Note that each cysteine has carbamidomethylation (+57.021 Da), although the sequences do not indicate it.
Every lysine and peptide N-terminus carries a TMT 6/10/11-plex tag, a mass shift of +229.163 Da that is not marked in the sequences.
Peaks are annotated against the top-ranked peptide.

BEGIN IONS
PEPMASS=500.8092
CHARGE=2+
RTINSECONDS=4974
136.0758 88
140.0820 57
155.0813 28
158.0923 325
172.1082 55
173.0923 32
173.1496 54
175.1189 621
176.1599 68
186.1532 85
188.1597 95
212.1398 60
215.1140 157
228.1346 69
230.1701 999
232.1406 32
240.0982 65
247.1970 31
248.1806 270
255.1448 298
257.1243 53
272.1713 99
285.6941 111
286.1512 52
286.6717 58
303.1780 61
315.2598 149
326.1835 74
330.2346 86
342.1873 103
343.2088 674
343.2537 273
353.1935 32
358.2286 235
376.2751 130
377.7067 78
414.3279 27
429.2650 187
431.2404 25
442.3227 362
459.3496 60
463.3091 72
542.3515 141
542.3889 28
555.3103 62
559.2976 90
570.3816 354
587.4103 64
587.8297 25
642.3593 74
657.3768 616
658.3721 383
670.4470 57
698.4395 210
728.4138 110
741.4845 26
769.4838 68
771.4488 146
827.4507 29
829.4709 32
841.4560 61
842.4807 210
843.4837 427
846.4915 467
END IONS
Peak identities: y1 +R at 175.1189, y2 +G at 232.1406, y3 +A at 303.1780, y4 +Q at 431.2404, y5 +Q at 559.2976, b1 +L at 343.2537, b2 +V at 442.3227, b3 +Q at 570.3816, b4 +Q at 698.4395, b5 +A at 769.4838, y1-NH3 at 158.0923, y2-NH3 at 215.1140, y3-NH3 at 286.1512, a1 at 315.2598, a2 at 414.3279, a3 at 542.3889, a4 at 670.4470, a5 at 741.4845, QAG internal at 257.1243, tag ion at 230.1701
Assignment: LVQQAGR
Reliability: confident
Alternatives: -
Formula: C40[13C]4H78N13[15N]O12 | Precursor mass error: +1.0 ppm | Explained intensity: 39% | Bond coverage: 6 of 6 | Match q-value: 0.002 | Precursor neutral mass: 999.604 Da

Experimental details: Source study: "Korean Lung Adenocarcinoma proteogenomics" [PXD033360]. The sample was prepared from Homo sapiens. Sample conditions: material: lung tissue; clinical group: never-smoker lung adenocarcinoma without EGFR or ALK alteration; extract: tryptic peptides, high-pH reversed-phase fraction, global proteome; fraction: 2. Enzyme: trypsin. How were the spectra acquired? On Q Exactive, using HCD.